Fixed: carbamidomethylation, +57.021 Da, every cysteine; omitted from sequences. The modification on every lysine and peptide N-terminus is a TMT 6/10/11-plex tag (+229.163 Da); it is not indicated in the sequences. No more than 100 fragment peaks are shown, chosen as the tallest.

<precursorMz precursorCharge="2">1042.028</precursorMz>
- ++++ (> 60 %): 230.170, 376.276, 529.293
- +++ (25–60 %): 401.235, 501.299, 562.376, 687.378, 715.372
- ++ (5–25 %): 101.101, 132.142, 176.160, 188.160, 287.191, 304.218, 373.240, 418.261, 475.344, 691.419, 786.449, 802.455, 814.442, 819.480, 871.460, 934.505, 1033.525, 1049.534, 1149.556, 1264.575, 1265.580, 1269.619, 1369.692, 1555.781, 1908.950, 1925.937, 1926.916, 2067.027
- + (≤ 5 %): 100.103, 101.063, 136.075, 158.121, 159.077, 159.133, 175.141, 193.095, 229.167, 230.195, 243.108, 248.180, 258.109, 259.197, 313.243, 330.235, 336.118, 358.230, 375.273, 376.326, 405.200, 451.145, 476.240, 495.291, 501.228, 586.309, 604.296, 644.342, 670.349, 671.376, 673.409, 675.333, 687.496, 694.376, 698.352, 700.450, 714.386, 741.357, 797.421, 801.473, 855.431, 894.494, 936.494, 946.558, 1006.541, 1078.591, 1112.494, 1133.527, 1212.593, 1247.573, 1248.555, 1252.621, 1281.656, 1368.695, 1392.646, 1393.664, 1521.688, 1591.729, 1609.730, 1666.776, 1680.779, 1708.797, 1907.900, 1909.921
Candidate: GNQWVGYDDQESVK
Confidence: secure
PTMs: only the fixed ones; Theoretical neutral mass: 2082.0424 Da; Share of listed intensity explained: 71%; Backbone bonds with an ion: 13 of 13; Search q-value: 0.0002; Species: Homo sapiens; Order taken from the database: none
Annotated peaks: Imm-Y at 136.075; intact tag at 230.170; internal NQ at 243.108; internal QE at 258.109; a1 at 259.197; b1 at 287.191; internal GYD at 336.118; a2 at 373.240; y1 at 376.276; b2 at 401.235; internal GYDD at 451.145; y2 at 475.344; a3 at 501.299; b3 at 529.293; y3 at 562.376; y4-H2O at 673.409; a4 at 687.378; y4 at 691.419; b4-NH3 at 698.352; b4 at 715.372; a5 at 786.449; b5-NH3 at 797.421; y5-H2O at 801.473; y5-NH3 at 802.455; b5 at 814.442; y5 at 819.480; b6 at 871.460; y6 at 934.505; precursor-NH3++ at 1033.525; y7 at 1049.534; b8 at 1149.556; y8 at 1212.593; b9 at 1264.575; y9 at 1269.619; y10 at 1368.695; b10 at 1392.646; b11 at 1521.688

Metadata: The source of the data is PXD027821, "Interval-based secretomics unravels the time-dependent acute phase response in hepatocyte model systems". The sample originates from Homo sapiens. The sample: material: secretome (cell culture supernatant). The protease here was trypsin. What were the spectra measured on? Q Exactive.